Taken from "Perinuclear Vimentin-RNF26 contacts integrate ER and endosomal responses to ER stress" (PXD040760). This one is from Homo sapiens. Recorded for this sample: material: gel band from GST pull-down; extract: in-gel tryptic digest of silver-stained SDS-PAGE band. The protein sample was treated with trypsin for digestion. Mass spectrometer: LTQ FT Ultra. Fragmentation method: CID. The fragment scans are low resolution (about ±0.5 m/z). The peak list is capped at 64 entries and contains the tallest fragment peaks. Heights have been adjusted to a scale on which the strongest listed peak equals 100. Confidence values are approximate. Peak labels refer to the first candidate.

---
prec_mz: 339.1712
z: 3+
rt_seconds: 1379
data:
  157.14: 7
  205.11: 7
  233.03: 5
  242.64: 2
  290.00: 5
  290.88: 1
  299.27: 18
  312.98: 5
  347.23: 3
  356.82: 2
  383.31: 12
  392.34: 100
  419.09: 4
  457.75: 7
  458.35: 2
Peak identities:
- 392.34: y(7)++
- 299.27: y(5)++
- 383.31: y(7)-H2O++
- 205.11: a(2)
- 157.14: y(1)-H2O
- 457.75: y(8)++
- 233.03: b(2)
- 419.09: b(4)
- 347.23: y(3)
Interpretation: TMADLHTAR
Est. probability: 0.99
Formula: C41H70N14O14S; Precursor mass error: +0.1 ppm; Intensity explained: 91%; Cleavages seen: 4 of 8; Protein match: Tax1-binding protein 1 (TAX1BP1, Q86VP1); Species: Homo sapiens; Precursor neutral mass: 1014.492 Da; Order not fixed by the main ion series: A3-D4, L5-H6, T7-R9